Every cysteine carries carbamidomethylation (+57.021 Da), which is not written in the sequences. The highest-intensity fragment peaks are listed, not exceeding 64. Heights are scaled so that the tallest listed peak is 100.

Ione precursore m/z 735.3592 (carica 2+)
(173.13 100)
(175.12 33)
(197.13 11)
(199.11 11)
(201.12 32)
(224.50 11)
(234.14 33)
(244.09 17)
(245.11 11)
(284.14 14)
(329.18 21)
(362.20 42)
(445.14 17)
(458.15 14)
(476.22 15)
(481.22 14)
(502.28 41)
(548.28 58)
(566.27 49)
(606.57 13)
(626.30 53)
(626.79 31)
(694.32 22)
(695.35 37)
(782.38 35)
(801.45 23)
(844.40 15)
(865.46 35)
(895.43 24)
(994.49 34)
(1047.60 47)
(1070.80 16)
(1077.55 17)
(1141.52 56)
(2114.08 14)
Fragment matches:
- 173.13: a2
- 201.12: b2
- 234.14: y2
- 329.18: b3
- 362.20: y4
- 476.22: b4
- 548.28: y5
- 626.30: y11-H2O^2+
- 626.79: y11-NH3^2+
- 695.35: y6
- 865.46: y8
- 994.49: y9
- 1141.52: y10
Peptide: SIQM(ox)EGLFWGASK [0.99]
Calculated monoisotopic mass: 1468.7021 Da
Precursor error: +1.2 ppm
Backbone bonds with an ion: 8 of 12
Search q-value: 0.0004
Neutral mass: 1468.704 Da
Order not fixed by the main ion series: S1-I2, G6-L7, G10-A11, S12-K13

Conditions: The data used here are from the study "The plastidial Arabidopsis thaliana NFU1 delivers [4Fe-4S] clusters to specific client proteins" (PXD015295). Source organism: Arabidopsis thaliana. Recorded for this sample: material: seedlings; time: 14 days; extract: anti-GFP co-immunoprecipitate. Proteins were digested with trypsin. Data acquired on Q Exactive. The software merged each recognised isotope cluster into one peak at charge 1.